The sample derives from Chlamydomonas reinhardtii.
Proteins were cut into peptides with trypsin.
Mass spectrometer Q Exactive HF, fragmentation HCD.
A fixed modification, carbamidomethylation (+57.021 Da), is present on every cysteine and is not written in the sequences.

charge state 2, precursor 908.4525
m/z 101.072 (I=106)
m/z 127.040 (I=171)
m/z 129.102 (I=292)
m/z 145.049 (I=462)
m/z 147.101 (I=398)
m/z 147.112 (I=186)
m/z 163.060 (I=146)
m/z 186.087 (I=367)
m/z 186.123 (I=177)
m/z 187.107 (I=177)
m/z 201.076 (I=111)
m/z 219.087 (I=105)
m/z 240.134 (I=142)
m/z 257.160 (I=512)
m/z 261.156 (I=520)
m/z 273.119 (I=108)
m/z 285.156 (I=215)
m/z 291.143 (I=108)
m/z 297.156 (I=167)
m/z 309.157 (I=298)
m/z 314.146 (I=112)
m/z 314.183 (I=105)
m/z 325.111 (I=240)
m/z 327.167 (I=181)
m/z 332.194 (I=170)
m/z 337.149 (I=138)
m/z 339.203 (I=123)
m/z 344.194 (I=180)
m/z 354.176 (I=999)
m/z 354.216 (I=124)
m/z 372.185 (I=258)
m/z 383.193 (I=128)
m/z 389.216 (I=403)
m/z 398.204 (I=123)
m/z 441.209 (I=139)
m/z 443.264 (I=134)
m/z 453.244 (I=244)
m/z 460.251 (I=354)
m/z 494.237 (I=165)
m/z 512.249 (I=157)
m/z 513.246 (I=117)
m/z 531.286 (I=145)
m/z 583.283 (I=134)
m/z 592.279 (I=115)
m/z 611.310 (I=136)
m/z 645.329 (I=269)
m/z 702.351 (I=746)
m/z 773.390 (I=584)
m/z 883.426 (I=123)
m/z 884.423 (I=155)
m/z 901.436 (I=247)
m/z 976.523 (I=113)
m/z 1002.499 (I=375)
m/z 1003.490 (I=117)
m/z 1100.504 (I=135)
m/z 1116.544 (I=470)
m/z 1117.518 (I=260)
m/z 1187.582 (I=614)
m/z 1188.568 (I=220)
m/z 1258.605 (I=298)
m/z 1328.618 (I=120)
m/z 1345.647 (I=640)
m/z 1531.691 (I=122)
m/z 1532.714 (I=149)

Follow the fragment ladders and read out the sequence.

The precursor ion at m/z 908.4525 carries charge 2+, so its neutral mass is 1814.890 Da.

y ladder from the C-terminus, baseline water + proton = 19.018:
y1 147.112: +128.094 = K
y 261.156: +114.044 = a gap consistent with N, or G + G
y 332.194: +71.038 = A
y 389.216: +57.022 = G
y 460.251: +71.035 = A
y 531.286: +71.035 = A
y 645.329: +114.043 = a gap consistent with N, or G + G
y 702.351: +57.022 = G
y 773.390: +71.039 = A
y 901.436: +128.046 = Q
y 1002.499: +101.063 = T
y 1116.544: +114.045 = N
y 1187.582: +71.038 = A
y 1258.605: +71.023 = A
y 1345.647: +87.042 = S
Last y ion to whole peptide (MH+): 470.25 = a gap, left open

The b ladder begins at 1.007 (a proton) and is read from the N-terminus:
b 186.087: +185.080 = a mass that would fit A + N, or G + Q
b 285.156: +99.069 = V
b 372.185: +87.029 = S

Joining the ladders at b 372.185 and y 1345.647: 99.07 = V

Putting the steps together: <185.080>VSVSAANTQAG<114.043>AAGA<114.044>K. This is not a full sequence.

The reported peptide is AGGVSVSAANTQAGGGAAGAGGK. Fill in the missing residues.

185.080: AGG, 185.080 by calculation
114.043: GG, 114.043 by calculation
114.044: GG, 114.043 by calculation
The whole peptide comes to 1814.887 Da, against 1814.890 measured.

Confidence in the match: 0.99
Identified fragments:
147.11  y1
261.16  y3
332.19  y4
389.22  y5
460.25  y6
531.29  y7
645.33  y9
702.35  y10
773.39  y11
901.44  y12
1002.50  y13
1116.54  y14
1187.58  y15
1258.61  y16
1345.65  y17
186.09  b3
285.16  b4
372.19  b5
129.10  y1-18
186.12  y2-18
187.11  y2-17
314.18  y4-18
884.42  y12-17
1328.62  y17-17
354.18  b5-18
453.24  b6-18
611.31  b8-18
101.07  a2
257.16  a4
344.19  a5
314.15  internal-QAGG